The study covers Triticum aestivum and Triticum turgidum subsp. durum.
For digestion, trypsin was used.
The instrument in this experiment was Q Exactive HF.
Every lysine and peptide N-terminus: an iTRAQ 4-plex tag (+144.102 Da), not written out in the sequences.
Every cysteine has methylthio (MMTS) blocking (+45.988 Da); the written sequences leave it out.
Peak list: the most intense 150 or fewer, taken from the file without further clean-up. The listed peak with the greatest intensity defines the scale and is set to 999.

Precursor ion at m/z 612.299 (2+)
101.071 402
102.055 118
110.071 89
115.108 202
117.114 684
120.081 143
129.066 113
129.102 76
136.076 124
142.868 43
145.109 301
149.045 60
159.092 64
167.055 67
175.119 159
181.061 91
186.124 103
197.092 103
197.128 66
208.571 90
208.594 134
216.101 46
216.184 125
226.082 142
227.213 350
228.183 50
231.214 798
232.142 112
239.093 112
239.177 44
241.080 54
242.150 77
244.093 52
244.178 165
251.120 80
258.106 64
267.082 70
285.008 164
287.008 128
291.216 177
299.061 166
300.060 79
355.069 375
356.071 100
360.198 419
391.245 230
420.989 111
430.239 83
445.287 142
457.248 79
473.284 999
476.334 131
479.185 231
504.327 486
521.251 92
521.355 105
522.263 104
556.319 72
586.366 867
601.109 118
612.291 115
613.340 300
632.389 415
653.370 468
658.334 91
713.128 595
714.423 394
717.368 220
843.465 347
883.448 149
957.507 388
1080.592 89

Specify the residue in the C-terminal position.
That is cysteine (C).

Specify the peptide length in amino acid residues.
Residues: 9.

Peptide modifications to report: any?
No, there is none to report.

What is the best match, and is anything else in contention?
SQILQENVC - 0.99

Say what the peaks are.
y2 = 267.082; b1 = 232.142; b2 = 360.198; b3 = 473.284; b4 = 586.366; b5 = 714.423; b6 = 843.465; b7 = 957.507; a3 = 445.287; precursor^2 = 612.291; imm Q = 101.071; imm E = 102.055; tag ion = 145.109; tag reporter = 115.108; tag reporter = 117.114